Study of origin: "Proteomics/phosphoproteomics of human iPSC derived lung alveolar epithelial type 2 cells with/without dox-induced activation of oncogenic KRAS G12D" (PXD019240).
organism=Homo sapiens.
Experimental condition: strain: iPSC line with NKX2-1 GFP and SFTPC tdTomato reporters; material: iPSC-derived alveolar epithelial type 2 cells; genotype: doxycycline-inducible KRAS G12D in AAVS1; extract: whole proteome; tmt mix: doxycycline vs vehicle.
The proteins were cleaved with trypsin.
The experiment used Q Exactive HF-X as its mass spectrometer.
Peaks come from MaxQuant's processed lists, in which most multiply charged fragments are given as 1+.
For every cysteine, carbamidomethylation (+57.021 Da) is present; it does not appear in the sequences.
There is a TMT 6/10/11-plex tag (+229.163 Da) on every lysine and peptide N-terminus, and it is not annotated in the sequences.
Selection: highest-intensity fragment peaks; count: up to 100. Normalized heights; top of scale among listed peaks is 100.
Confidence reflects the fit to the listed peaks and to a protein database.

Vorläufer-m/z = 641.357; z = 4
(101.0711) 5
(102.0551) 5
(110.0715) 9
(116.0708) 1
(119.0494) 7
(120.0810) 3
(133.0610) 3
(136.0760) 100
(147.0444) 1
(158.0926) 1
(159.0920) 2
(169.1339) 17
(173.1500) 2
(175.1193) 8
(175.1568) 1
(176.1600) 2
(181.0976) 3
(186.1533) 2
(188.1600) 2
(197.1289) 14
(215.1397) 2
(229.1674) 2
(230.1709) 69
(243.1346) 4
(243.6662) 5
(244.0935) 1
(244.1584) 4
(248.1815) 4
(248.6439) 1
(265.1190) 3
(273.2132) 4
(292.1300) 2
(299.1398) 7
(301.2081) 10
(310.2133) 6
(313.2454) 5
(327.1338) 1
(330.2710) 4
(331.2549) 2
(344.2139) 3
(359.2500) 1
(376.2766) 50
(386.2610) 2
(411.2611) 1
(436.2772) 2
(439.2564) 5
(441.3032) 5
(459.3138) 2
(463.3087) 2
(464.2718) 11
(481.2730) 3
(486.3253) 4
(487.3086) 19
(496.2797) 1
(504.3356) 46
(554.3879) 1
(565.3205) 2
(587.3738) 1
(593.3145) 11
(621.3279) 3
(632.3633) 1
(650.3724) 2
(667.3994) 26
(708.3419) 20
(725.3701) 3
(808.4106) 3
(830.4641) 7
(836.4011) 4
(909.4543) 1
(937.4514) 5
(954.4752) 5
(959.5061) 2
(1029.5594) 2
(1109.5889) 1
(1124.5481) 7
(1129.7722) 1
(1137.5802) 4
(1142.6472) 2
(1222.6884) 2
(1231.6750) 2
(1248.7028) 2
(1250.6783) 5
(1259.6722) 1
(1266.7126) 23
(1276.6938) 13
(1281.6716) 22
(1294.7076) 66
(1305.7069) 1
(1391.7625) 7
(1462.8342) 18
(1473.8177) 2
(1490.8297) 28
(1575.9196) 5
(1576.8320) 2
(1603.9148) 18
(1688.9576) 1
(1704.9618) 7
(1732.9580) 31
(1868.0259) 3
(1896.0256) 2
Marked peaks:
376.2766	y1+
504.3356	y2+
667.3994	y3+
830.4641	y4+
959.5061	y5+
301.2081	b1+
464.2718	b2+
593.3145	b3+
708.3419	b4+
836.4011	b5+
937.4514	b6+
1294.7076	b7+
1391.7625	b8+
1490.8297	b9+
1603.9148	b10+
1732.9580	b11+
1896.0256	b12+
359.2500	y1-NH3+
486.3253	y2-H2O+
487.3086	y2-NH3+
244.1584	y2-NH3++
650.3724	y3-NH3+
1276.6938	b7-H2O+
273.2132	a1+
436.2772	a2+
565.3205	a3+
808.4106	a5+
909.4543	a6+
1266.7126	a7+
1462.8342	a9+
1575.9196	a10+
1704.9618	a11+
1868.0259	a12+
169.1339	int(PV-CO)
197.1289	int(PV)
215.1397	int(LE-CO)
243.1346	int(LE)
244.0935	int(DQ)
292.1300	int(YQ)
299.1398	int(YY-CO)
310.2133	int(PVL)
327.1338	int(YY)
439.2564	int(PVLE)
441.3032	int(TK-H2O)
459.3138	int(TK)
554.3879	int(KPV)
587.3738	int(QTK)
101.0711	imm(Q)
102.0551	imm(E)
136.0760	imm(Y)
230.1709	tag ion
Possible identities:
1) AYEDQTKPVLEYYQK	99%
Modified residues: only the fixed ones
Molecular formula: C110[13C]12H187N22[15N]3O34
Matched intensity: 82%
Backbone bonds with an ion: 14 of 14
Source protein: GTP:AMP phosphotransferase AK3, mitochondrial (AK3, Q9UIJ7)
Measured neutral mass: 2561.399 Da
Residues the ladder does not order: none